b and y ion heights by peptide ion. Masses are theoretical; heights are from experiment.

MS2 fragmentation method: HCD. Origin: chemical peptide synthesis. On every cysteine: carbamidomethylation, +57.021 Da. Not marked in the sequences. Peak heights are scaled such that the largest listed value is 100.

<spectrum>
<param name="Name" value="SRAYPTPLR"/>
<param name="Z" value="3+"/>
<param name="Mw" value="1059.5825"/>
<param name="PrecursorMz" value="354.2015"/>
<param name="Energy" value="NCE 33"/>
<mz_values>158.09 175.12 193.13 244.14 288.15 288.20 315.18 338.67 385.26 478.24 486.30 583.36</mz_values>
<intensity_values>7 58 6 21 1 20 36 1 76 100 8 4</intensity_values>
<ion>"b3^2" "y1" "y3^2" "b2" "b5^2" "y2" "b3" "b6^2" "y3" "b4" "y4" "y5"</ion>
</spectrum>

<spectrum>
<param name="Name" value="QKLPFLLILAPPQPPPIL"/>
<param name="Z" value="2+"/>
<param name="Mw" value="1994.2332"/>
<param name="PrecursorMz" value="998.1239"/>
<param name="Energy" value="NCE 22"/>
<mz_values>257.16 342.24 370.24 439.29 536.34 614.37 727.45 730.46 761.46 778.98 827.51 840.53 858.51 876.03 929.55 932.58 953.62 1042.63 1066.70 1137.74 1155.71 1234.79 1268.80 1331.84 1381.88 1459.90 1556.96 1626.00 1739.09</mz_values>
<intensity_values>1 2 4 8 100 1 3 1 1 1 2 5 82 1 15 8 7 8 11 50 5 1 2 1 1 29 1 1 1</intensity_values>
<ion>"b2" "y3" "b3" "y4" "y5" "b5" "b6" "b13^2" "y7" "b14^2" "b15^2" "b7" "y8" "b16^2" "y9" "b17^2" "b8" "y10" "b9" "b10" "y11" "b11" "y12" "b12" "y13" "b13" "b14" "y15" "y16"</ion>
</spectrum>

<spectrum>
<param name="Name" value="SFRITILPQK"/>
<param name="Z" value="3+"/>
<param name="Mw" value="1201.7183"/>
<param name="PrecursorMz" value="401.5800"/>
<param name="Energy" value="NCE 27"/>
<mz_values>147.11 186.62 196.11 235.11 243.16 275.17 303.17 359.72 372.22 391.21 484.82 485.31 504.29 558.35 598.39 605.34 699.44 718.42 831.51</mz_values>
<intensity_values>3 10 1 1 4 8 7 2 100 7 11 30 6 8 8 37 2 62 5</intensity_values>
<ion>"y1" "y3^2" "b3^2" "b2" "y4^2" "y2" "b5^2" "b6^2" "y3" "b3" "y8^2" "y4" "b4" "y9^2" "y5" "b5" "y6" "b6" "b7"</ion>
</spectrum>

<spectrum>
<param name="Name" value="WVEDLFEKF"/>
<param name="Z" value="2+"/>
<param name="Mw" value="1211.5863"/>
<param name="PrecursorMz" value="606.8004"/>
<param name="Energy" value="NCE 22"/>
<mz_values>166.09 286.15 294.18 415.20 423.22 524.26 530.22 570.29 643.31 683.38 790.38 798.40 919.42 927.45 1026.51 1047.51</mz_values>
<intensity_values>16 38 10 6 6 4 3 11 3 5 2 15 9 100 19 5</intensity_values>
<ion>"y1" "b2" "y2" "b3" "y3" "b8^2" "b4" "y4" "b5" "y5" "b6" "y6" "b7" "y7" "y8" "b8"</ion>
</spectrum>

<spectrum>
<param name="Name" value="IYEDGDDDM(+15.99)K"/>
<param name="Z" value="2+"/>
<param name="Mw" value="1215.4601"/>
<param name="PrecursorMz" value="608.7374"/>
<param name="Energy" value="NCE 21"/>
<mz_values>277.15 294.15 406.20 521.22 552.20 696.25 811.28 940.32 1103.38</mz_values>
<intensity_values>51 10 15 8 30 12 34 100 25</intensity_values>
<ion>"b2" "y2" "b3" "b4" "y9^2" "y6" "y7" "y8" "y9"</ion>
</spectrum>

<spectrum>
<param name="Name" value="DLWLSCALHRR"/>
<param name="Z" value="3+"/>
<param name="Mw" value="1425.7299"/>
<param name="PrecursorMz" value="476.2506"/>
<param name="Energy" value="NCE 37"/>
<mz_values>175.12 229.12 234.64 326.70 406.72 415.20 450.24 468.28 506.78 599.82 812.43 899.46 1012.55</mz_values>
<intensity_values>54 12 1 5 9 2 54 4 100 80 2 5 1</intensity_values>
<ion>"y1" "b2" "y3^2" "y5^2" "y6^2" "b3" "y7^2" "y3" "y8^2" "y9^2" "y6" "y7" "y8"</ion>
</spectrum>

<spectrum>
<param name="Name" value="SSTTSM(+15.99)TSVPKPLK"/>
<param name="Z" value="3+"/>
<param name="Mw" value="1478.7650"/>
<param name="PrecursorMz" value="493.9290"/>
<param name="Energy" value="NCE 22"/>
<mz_values>147.11 175.07 276.12 291.70 341.24 357.25 377.17 384.75 435.28 508.79 552.31 582.40 602.83 653.36 681.47 696.87 768.50 869.55</mz_values>
<intensity_values>2 22 1 4 1 4 1 1 1 6 33 19 53 100 2 11 3 3</intensity_values>
<ion>"y1" "b2" "b3" "y5^2" "y6^2" "y3" "b4" "y7^2" "y8^2" "y9^2" "y10^2" "y5" "y11^2" "y12^2" "y6" "y13^2" "y7" "y8"</ion>
</spectrum>

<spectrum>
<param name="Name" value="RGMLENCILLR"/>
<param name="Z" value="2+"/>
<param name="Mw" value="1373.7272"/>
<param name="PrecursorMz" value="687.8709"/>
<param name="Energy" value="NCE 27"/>
<mz_values>175.12 288.20 345.17 401.29 431.19 458.25 487.73 544.27 587.30 674.40 701.34 788.44 861.37 917.49 974.45 1030.57 1087.54 1161.61 1200.62 1218.63</mz_values>
<intensity_values>100 7 6 6 18 3 16 11 26 4 7 30 16 7 30 5 33 5 56 28</intensity_values>
<ion>"y1" "y2" "b3" "y3" "b7^2" "b4" "b8^2" "b9^2" "b5" "y5" "b6" "y6" "b7" "y7" "b8" "y8" "b9" "y9" "b10" "y10"</ion>
</spectrum>

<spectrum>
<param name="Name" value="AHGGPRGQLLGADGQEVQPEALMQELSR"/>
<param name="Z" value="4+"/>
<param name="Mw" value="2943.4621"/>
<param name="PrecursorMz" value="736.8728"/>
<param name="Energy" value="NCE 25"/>
<mz_values>175.12 209.10 262.15 375.24 429.89 494.28 504.28 515.59 522.79 558.31 576.30 587.30 591.30 615.82 632.34 633.32 644.33 708.36 761.38 763.38 765.39 772.88 822.42 842.43 857.42 876.46 886.45 947.50 958.48 987.55 999.49 1035.01 1036.01 1076.54 1173.59 1301.65</mz_values>
<intensity_values>7 10 7 4 4 11 6 9 5 10 5 40 4 12 16 5 12 40 3 22 7 100 29 3 4 15 53 13 5 7 7 5 5 5 62 7</intensity_values>
<ion>"y1" "b2" "y2" "y3" "b14^3" "b10^2" "y4" "b16^3" "b11^2" "b12^2" "b6" "y10^2" "b18^3" "b13^2" "y5" "b7" "b14^2" "b15^2" "b8" "y6" "y13^2" "b16^2" "b17^2" "y23^3" "b25^3" "y7" "b18^2" "y8" "y27^3" "b10" "b20^2" "b21^2" "y19^2" "y9" "y10" "y11"</ion>
</spectrum>

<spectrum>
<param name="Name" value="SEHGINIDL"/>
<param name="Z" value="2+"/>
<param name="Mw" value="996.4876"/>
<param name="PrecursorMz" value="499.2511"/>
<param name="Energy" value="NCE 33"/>
<mz_values>132.10 217.08 247.13 319.65 354.14 360.21 376.19 391.21 411.16 433.70 524.25 638.29 751.37 866.40</mz_values>
<intensity_values>44 1 41 4 18 1 2 1 31 2 32 100 25 24</intensity_values>
<ion>"y1" "b2" "y2" "b6^2" "b3" "y3" "b7^2" "y7^2" "b4" "b8^2" "b5" "b6" "b7" "b8"</ion>
</spectrum>

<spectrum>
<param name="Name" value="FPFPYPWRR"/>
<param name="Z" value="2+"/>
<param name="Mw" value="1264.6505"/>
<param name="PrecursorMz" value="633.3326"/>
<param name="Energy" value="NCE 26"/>
<mz_values>175.12 245.13 392.20 437.74 489.25 511.27 559.80 614.35 652.31 874.47 1021.54 1091.55</mz_values>
<intensity_values>94 60 31 92 9 61 100 19 13 71 37 64</intensity_values>
<ion>"y1" "b2" "b3" "y6^2" "b4" "y7^2" "y8^2" "y4" "b5" "y6" "y7" "b8"</ion>
</spectrum>

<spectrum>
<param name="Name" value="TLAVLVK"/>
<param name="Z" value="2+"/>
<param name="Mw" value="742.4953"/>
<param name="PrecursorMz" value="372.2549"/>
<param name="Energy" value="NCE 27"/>
<mz_values>147.11 215.14 229.67 246.18 286.18 321.73 359.27 385.24 458.33 498.33 529.37 642.45</mz_values>
<intensity_values>8 24 1 17 4 3 13 1 11 1 100 12</intensity_values>
<ion>"y1" "b2" "y4^2" "y2" "b3" "y6^2" "y3" "b4" "y4" "b5" "y5" "y6"</ion>
</spectrum>